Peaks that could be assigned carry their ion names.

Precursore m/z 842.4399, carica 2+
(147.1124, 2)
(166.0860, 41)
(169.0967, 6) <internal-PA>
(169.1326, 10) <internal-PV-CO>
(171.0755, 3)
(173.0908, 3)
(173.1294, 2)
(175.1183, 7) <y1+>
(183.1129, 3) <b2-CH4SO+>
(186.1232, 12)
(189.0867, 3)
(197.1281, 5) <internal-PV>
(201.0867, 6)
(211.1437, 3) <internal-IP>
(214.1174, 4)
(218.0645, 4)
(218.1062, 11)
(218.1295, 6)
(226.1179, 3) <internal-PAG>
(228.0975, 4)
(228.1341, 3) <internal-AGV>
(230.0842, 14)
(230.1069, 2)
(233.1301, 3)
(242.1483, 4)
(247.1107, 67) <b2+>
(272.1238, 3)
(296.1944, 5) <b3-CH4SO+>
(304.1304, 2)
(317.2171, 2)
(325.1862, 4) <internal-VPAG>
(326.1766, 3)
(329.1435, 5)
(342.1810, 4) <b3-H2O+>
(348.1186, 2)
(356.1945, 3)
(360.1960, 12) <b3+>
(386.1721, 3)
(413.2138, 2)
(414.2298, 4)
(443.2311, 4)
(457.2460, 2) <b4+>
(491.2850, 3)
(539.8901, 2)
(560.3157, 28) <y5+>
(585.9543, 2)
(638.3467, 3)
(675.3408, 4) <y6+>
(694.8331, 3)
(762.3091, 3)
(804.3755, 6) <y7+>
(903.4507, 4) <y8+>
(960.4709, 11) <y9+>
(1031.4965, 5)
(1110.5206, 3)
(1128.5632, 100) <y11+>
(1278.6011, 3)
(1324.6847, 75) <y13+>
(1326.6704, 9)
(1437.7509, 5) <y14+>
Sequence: VM[Oxidation]IPVPAGVEDGQTVR
Reliability: 0.99
Modified residues: oxidation on M2
Formula: C72H122N20O24S
Calculated monoisotopic mass: 1682.8662 Da
Error: -0.5 ppm
Explained intensity: 66%
Cleavages seen: 10 of 15
Protein match: DnaJ homolog subfamily A member 3, mitochondrial (DNAJA3, Q96EY1)
Position in protein: 304-319
Precursor neutral mass: 1682.865 Da

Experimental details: Species of origin: Homo sapiens. Sample details: material: cells; extract: streptavidin pull-down of biotinylated proteins. The peptides result from digestion with trypsin. Instrument used: Q Exactive HF. Note that fragments of known charge are reported as if singly charged.